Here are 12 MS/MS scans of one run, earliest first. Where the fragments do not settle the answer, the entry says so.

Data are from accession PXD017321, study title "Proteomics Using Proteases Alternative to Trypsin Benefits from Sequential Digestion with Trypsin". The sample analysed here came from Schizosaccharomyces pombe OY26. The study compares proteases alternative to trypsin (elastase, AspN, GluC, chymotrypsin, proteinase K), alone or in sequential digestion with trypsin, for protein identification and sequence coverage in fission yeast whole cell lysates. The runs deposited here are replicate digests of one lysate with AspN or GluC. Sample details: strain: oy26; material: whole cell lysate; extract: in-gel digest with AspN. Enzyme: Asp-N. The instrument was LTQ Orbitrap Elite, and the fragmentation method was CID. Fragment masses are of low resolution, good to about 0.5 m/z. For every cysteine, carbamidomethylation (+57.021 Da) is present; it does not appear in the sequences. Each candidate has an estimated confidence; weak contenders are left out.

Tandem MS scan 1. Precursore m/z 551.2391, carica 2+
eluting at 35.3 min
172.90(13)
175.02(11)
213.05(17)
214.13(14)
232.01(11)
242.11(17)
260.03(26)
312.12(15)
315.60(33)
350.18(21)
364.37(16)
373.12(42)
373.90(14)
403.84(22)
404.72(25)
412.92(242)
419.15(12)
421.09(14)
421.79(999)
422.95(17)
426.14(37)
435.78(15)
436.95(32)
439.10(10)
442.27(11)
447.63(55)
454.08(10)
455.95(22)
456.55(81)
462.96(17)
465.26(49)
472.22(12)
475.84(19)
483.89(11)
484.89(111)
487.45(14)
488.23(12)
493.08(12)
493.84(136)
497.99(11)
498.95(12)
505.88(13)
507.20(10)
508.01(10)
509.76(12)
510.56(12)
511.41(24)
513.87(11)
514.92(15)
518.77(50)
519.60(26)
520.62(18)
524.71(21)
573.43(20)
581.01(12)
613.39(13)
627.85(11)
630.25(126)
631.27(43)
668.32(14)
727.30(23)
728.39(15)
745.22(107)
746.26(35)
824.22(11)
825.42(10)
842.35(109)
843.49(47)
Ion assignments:
  260.03 b3
  315.60 y5 2+
  373.12 y6 2+
  421.79 y7 2+
  426.14 y3
  465.26 y8 2+
  484.89 y9-H2O 2+
  493.84 y9 2+
  573.43 y4
  630.25 y5
  631.27 y5 isotope
  727.30 y6-H2O
  745.22 y6
  746.26 y6 isotope
  842.35 y7
  843.49 y7 isotope
Assignment: DGSPN(deam)GFNHR
Estimated confidence: very high
Not ruled out: none
Formula: C45H64N16O17
Backbone bonds with an ion: 7 of 9
Order not fixed by the main ion series: N8-R10

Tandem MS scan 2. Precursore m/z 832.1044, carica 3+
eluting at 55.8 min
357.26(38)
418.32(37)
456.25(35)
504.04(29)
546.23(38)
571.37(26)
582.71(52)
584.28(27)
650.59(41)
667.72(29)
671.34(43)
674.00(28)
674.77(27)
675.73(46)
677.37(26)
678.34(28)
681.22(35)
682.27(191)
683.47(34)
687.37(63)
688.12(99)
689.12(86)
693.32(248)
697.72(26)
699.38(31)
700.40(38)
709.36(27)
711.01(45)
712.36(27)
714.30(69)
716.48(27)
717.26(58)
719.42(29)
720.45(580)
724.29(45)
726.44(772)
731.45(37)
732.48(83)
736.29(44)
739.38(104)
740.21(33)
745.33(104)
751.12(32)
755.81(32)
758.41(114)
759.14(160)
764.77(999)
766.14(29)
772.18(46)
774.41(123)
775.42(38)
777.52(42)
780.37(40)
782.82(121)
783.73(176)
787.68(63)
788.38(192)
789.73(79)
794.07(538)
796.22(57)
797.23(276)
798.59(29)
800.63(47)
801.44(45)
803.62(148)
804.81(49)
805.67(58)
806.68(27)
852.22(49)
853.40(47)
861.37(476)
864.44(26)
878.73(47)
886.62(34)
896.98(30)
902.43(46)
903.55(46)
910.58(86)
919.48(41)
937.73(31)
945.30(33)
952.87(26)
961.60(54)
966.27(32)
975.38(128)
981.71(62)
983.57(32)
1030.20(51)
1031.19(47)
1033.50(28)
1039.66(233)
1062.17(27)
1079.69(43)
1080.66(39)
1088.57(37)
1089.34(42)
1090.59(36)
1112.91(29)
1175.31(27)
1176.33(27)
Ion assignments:
  418.32 y4
  546.23 y5
  677.37 y6
  693.32 b18 3+
  726.44 b6
  732.48 b13 2+
  764.77 b20 3+
  774.41 y7
  775.42 y7 isotope
  783.73 b21 3+
  794.07 y21 3+
  797.23 b14 2+
  861.37 b15 2+
  902.43 y8
  975.38 b17 2+
Assignment: DRAVFHPALRNVSEKPMKVN(deam)GQ
Estimated confidence: low
Not ruled out: DRAVFHPALRNVSEKPMKVNGQ(deam) (very low)
These differ only in where the modification sits.

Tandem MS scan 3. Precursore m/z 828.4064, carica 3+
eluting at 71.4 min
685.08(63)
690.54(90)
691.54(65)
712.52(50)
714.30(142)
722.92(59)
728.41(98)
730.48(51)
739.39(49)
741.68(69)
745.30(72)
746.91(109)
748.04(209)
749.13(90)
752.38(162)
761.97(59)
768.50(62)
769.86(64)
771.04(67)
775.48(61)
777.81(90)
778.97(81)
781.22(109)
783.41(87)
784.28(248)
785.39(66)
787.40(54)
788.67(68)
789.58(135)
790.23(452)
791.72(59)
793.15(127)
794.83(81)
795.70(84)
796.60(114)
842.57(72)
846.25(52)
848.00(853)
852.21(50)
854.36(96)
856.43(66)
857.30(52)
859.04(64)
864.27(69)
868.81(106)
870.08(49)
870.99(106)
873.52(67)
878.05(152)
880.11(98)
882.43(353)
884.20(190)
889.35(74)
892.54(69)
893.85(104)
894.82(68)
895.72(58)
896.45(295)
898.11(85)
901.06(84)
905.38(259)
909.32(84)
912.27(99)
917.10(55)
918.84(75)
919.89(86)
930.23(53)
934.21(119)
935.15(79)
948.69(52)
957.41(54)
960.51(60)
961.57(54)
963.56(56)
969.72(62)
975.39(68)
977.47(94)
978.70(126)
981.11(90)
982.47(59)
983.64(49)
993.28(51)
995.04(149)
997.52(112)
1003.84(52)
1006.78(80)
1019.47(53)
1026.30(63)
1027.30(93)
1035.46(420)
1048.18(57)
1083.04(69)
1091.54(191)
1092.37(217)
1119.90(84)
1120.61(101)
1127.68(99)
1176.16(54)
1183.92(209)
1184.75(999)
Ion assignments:
  748.04 b12 2+
  787.40 y9
  884.20 b15 2+
  1006.78 b18 2+
  1035.46 b19 2+
  1091.54 b20 2+
Assignment: DYKTKKEACWAISNATSGGLGQP as its M+1 isotope
Estimated confidence: very high
Not ruled out: none
Formula: C107H168N30O36S
Backbone bonds with an ion: 6 of 22
Order not fixed by the main ion series: D1-I12, S13-N14, T16-G18, G21-P23

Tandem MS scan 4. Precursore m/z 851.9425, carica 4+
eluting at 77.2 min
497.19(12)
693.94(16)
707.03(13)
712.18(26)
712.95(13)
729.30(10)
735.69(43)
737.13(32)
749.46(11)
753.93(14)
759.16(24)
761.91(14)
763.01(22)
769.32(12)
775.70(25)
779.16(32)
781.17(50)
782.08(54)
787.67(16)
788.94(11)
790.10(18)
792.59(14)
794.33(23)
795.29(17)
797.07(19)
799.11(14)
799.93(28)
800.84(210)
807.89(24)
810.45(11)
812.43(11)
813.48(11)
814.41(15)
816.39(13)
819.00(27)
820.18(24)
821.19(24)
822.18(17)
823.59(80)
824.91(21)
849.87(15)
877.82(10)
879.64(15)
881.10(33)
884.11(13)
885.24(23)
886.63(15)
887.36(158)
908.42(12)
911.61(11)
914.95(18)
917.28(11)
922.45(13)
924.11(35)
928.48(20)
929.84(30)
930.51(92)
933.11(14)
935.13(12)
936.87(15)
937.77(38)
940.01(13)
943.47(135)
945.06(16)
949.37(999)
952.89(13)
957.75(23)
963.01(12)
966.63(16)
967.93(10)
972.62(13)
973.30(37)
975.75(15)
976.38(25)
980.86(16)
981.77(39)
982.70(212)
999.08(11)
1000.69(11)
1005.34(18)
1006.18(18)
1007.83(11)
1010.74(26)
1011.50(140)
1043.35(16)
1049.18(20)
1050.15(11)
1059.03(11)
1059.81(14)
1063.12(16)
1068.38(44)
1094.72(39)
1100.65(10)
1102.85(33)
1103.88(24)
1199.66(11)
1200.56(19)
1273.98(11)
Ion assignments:
  943.47 b27 3+ or y27-NH3 3+
  1102.85 y21 2+
Assignment: DSGNSVGEIFGHSSVVNAVSLRKSRPFRAATAS as its M+1 isotope
Estimated confidence: very high
Not ruled out: none
Formula: C145H235N47O48
Backbone bonds with an ion: 1 of 32
Order not fixed by the main ion series: D1-H12, S13-S33

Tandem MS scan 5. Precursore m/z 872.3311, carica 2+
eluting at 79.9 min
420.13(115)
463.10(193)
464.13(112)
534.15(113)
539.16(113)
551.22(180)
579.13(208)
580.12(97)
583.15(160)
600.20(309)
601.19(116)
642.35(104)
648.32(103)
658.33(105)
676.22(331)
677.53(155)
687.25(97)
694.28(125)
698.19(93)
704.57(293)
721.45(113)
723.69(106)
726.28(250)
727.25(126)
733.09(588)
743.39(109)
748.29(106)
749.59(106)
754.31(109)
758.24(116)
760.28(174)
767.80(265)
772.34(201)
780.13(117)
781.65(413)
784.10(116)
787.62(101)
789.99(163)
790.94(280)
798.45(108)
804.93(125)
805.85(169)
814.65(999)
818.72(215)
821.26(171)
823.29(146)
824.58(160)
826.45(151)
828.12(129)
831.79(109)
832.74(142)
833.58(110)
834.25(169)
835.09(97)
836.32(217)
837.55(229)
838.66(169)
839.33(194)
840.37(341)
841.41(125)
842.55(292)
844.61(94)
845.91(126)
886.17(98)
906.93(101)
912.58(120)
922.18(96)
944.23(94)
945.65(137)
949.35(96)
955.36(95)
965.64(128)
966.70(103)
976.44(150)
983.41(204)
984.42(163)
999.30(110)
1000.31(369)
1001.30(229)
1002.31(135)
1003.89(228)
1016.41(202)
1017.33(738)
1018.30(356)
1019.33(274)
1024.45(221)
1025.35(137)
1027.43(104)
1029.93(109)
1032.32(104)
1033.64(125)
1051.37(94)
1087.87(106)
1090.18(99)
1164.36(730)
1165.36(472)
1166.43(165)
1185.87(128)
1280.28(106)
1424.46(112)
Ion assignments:
  463.10 y4
  551.22 a5
  579.13 b5
  580.12 b5 isotope
  600.20 y5
  601.19 y5 isotope
  676.22 y10 2+
  726.28 b6
  727.25 b6 isotope
  733.09 y12 2+
  760.28 y6
  814.65 y13 2+
  839.33 y7-H2O
  983.41 b8
  984.42 b8 isotope
  999.30 y8-H2O
  1017.33 y8
  1018.30 y8 isotope
  1164.36 y9
  1165.36 y9 isotope
  1424.46 b12
Assignment: DYGGWFCPCHGSHY as its M+1 isotope
Estimated confidence: very high
Not ruled out: none
Formula: C78H95N21O22S2
Backbone bonds with an ion: 9 of 13
Order not fixed by the main ion series: C7-P8, G11-S12, H13-Y14

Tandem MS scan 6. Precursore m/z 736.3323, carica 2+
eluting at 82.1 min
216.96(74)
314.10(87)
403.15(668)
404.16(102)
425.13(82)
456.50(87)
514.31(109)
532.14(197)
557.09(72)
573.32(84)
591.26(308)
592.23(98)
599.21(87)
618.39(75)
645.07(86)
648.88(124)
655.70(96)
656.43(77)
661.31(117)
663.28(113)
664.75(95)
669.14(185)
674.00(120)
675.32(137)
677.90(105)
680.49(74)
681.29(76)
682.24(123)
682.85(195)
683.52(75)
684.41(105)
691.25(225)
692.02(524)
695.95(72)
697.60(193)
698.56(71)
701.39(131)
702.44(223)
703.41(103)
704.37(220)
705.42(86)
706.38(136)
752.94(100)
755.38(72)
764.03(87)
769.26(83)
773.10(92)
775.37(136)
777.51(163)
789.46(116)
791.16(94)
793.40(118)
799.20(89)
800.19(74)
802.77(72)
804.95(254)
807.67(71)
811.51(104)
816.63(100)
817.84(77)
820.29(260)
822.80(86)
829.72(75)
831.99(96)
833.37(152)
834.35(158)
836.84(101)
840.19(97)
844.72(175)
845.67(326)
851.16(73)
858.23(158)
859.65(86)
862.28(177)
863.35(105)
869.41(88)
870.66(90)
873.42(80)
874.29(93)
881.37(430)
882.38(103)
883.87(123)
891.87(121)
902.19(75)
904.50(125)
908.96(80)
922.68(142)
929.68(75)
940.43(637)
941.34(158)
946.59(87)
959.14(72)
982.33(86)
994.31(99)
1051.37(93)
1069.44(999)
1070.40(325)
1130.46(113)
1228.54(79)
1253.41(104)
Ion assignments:
  314.10 b3-NH3
  403.15 y4
  404.16 y4 isotope
  532.14 y5
  573.32 b5-H2O
  591.26 b5
  592.23 b5 isotope
  692.02 b12 2+
  881.37 y8
  882.38 y8 isotope
  940.43 b8
  941.34 b8 isotope
  994.31 y9
  1051.37 b9-H2O
  1069.44 b9
  1070.40 b9 isotope
  1228.54 y11
Assignment: DKSFIEGYEPSQ(deam)A
Estimated confidence: high
Not ruled out: none
Formula: C65H94N14O25
Backbone bonds with an ion: 6 of 12
Order not fixed by the main ion series: D1-K2, S3-F4, E6-Y8, P10-Q12

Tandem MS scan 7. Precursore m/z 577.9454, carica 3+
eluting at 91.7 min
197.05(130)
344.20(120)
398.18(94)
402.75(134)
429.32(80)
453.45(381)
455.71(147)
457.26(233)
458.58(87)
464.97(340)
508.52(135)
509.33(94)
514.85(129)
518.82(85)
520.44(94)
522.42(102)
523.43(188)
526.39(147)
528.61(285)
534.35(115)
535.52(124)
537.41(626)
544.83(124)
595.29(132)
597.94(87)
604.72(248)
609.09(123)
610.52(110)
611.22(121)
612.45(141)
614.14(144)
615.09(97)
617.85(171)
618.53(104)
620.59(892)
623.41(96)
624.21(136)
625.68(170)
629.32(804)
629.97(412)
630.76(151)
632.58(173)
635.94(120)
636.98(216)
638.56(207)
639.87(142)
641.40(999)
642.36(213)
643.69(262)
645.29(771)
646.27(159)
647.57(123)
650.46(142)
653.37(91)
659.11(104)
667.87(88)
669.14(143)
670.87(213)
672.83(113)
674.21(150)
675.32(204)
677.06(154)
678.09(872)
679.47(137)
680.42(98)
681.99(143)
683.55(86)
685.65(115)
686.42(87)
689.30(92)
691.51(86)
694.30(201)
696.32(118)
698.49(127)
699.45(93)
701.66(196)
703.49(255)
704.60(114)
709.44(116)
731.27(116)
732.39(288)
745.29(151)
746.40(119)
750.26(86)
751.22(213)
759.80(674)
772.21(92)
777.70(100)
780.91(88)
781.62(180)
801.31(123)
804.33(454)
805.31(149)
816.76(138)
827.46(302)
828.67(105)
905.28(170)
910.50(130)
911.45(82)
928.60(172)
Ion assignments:
  344.20 b3
  398.18 y3
  453.45 y7 2+
  457.26 b4
  464.97 b9 2+
  526.39 y4 or a5
  537.41 b10-H2O 2+ or y9-H2O 2+
  623.41 b6-H2O
  641.40 b6 or y5
  667.87 b12 2+
  698.49 b7
  732.39 b13 2+
  804.33 y6
  805.31 y6 isotope
  827.46 b8
  928.60 b9
Assignment: PVFLPSGETYDQEHL
Estimated confidence: very high
Not ruled out: none
Formula: C79H114N18O26
Backbone bonds with an ion: 7 of 14
Order not fixed by the main ion series: P1-F3, P5-G7, Y10-Q12, H14-L15

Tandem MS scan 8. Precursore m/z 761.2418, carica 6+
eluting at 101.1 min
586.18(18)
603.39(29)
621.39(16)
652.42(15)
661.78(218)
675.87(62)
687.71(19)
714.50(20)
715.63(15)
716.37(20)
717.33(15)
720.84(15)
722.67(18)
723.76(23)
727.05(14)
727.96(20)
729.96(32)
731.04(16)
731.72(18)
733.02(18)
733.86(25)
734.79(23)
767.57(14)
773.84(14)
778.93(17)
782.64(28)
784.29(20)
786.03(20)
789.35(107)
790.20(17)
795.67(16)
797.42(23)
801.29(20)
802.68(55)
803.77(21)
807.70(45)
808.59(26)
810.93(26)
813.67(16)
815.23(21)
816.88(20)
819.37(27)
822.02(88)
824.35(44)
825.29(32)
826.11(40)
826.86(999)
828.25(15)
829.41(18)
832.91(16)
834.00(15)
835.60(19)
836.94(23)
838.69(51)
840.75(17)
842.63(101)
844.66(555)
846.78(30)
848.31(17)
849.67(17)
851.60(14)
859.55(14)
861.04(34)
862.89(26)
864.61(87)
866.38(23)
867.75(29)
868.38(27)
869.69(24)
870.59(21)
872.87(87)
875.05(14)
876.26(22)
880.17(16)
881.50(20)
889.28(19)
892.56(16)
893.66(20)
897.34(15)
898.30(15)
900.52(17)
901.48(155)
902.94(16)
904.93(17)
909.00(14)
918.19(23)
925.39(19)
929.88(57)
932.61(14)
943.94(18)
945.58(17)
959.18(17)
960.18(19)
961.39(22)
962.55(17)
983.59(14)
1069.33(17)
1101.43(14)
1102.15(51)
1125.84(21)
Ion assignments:
  716.37 b6-H2O
  961.39 b8
  962.55 b8 isotope
Assignment: DLQTYLNLNIAPPCINFYERLKQSKPALMAEVKRASPSKG as its M+1 isotope
Estimated confidence: moderate
Not ruled out: none

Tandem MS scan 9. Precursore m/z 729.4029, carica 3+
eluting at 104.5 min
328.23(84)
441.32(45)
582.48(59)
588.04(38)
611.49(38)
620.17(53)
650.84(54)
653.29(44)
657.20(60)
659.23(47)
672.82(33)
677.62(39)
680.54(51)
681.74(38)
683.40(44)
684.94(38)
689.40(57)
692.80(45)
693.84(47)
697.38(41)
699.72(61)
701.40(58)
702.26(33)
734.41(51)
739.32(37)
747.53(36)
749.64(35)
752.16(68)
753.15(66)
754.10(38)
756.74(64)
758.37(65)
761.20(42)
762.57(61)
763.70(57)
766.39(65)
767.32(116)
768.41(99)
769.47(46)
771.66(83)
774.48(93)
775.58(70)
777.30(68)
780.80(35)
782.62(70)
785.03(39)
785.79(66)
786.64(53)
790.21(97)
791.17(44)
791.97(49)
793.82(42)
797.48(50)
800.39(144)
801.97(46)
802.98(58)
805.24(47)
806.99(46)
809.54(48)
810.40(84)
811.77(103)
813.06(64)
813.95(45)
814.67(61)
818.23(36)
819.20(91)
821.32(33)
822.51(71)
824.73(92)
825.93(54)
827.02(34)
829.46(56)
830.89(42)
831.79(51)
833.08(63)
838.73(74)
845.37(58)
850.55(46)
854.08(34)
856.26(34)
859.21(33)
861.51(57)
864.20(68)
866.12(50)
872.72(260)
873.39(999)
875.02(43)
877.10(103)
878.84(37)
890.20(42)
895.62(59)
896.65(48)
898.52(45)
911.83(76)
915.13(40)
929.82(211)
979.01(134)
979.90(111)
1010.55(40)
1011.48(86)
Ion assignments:
  328.23 b3
  441.32 b4
  774.48 b14 2+
  824.73 y14 2+
  873.39 y15 2+
  898.52 y7
  929.82 y16 2+
  979.01 y17 2+
  1011.48 y8
Assignment: DIVLPLPGRNVIYPKNETF as its M+1 isotope
Estimated confidence: low
Not ruled out: DIVLPLPGRN(deam)VIYPKNETF (very low)
Deamidation and a 13C precursor both add about 1 Da.

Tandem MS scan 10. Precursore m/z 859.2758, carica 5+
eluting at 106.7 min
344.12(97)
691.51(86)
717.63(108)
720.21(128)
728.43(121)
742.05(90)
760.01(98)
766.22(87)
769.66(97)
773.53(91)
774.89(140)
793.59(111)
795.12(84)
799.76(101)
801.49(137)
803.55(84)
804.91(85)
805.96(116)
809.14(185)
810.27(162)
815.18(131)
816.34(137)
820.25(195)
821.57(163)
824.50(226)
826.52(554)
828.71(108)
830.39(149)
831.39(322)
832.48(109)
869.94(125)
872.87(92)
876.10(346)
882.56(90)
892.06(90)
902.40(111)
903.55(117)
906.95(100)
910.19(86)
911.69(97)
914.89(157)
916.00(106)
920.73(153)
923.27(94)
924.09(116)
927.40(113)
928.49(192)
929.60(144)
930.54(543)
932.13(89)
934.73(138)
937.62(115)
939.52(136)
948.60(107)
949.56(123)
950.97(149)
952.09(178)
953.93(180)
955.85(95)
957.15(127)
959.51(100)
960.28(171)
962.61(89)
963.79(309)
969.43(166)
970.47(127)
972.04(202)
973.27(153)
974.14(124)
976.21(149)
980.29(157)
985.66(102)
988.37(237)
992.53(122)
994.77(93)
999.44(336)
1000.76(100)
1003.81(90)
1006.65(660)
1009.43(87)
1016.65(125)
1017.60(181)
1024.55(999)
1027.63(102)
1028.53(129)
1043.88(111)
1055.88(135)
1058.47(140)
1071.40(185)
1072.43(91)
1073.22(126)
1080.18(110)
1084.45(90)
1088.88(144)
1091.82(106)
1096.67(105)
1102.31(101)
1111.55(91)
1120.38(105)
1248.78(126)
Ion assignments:
  344.12 b3
  820.25 y7
  831.39 b15 2+
  948.60 y8
  963.79 b17 2+
  999.44 y17 2+
  1027.63 b18 2+
  1055.88 y18 2+
  1091.82 b19 2+
Assignment: DLDIKAAKPKPENKLTYQQLTDLYVELSKKYPIVSIE as its M+1 isotope
Estimated confidence: high
Not ruled out: none
Formula: C197H320N46O60
Backbone bonds with an ion: 8 of 36
Order not fixed by the main ion series: D1-D3, I4-L15, T16-Y17, T21-K29, Y31-E37

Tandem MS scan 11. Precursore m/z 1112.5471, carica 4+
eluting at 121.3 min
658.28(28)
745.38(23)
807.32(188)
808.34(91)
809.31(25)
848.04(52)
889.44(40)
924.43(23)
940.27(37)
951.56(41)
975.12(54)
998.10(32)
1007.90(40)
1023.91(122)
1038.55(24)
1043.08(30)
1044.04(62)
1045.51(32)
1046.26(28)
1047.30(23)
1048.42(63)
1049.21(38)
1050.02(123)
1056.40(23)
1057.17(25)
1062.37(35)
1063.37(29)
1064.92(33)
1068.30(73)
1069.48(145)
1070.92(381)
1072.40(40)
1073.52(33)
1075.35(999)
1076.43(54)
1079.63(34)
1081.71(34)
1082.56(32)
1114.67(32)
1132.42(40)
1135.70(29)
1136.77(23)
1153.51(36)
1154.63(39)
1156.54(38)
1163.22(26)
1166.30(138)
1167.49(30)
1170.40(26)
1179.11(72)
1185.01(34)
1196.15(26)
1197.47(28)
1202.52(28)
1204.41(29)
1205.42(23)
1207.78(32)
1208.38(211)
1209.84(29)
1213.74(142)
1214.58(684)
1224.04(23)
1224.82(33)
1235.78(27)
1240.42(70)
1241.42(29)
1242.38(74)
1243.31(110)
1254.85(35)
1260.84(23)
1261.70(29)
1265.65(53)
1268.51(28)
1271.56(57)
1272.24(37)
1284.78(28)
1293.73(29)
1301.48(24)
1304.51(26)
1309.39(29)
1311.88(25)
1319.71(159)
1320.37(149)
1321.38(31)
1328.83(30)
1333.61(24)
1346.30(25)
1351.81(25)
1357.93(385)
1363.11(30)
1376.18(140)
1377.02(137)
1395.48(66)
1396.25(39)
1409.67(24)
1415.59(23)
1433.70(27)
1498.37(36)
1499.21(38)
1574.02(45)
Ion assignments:
  807.32 y7
  808.34 y7 isotope
  951.56 y9
  1075.35 b29 3+
  1166.30 b31 3+
  1208.38 b33-H2O 3+
  1214.58 b33 3+
  1243.31 b22 2+
  1320.37 b24 2+
  1357.93 b37 3+
  1376.18 y25-H2O 2+
Assignment: DQLTLRYGANPHQSPAQ(deam)AFMEQGPLPFKVLCGSPGYINLM
Estimated confidence: very low
Not ruled out: DQLTLRYGANPHQ(deam)SPAQAFMEQGPLPFKVLCGSPGYINLM (very low); DQLTLRYGANPHQSPAQAFMEQ(deam)GPLPFKVLCGSPGYINLM (very low); DQLTLRYGAN(deam)PHQSPAQAFMEQGPLPFKVLCGSPGYINLM (very low)
These differ only in where the modification sits.

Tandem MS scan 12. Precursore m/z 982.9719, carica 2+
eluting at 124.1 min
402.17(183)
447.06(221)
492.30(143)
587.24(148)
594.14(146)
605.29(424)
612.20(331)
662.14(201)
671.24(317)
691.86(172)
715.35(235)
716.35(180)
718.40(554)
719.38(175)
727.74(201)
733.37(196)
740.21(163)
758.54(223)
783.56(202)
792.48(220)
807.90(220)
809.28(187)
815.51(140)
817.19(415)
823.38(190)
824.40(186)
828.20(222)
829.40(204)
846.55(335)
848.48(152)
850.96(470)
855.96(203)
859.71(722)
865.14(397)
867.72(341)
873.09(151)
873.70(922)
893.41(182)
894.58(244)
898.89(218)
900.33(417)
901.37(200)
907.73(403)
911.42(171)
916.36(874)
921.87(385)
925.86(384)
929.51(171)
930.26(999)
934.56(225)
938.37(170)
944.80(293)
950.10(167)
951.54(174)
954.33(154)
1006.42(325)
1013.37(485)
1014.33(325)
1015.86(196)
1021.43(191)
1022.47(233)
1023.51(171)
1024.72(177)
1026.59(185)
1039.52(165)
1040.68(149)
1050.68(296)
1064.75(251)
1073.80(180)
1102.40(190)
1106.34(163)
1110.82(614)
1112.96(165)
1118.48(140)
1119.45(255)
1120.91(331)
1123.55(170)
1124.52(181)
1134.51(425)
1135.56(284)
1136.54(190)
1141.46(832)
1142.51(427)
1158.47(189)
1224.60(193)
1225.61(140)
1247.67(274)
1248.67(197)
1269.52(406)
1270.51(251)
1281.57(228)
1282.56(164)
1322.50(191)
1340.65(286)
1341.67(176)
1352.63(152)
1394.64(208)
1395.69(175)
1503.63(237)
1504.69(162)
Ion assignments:
  447.06 b4-H2O
  594.14 b5-H2O
  612.20 b5
  740.21 b6
  823.38 y7
  867.72 y14 2+
  900.33 b7
  901.37 b7 isotope
  951.54 y8
  1013.37 b8
  1014.33 b8 isotope
  1123.55 b9-H2O
  1141.46 b9
  1142.51 b9 isotope
  1224.60 y10
  1225.61 y10 isotope
  1269.52 b10
  1270.51 b10 isotope
  1322.50 b11-H2O
  1340.65 b11
  1341.67 b11 isotope
  1352.63 y11
  1503.63 b12
  1504.69 b12 isotope
Assignment: DDSFFKCIQKAYEILS as its M+1 isotope
Estimated confidence: low
Not ruled out: DDSFFKCIQ(deam)KAYEILS (very low)
Deamidation and a 13C precursor both add about 1 Da.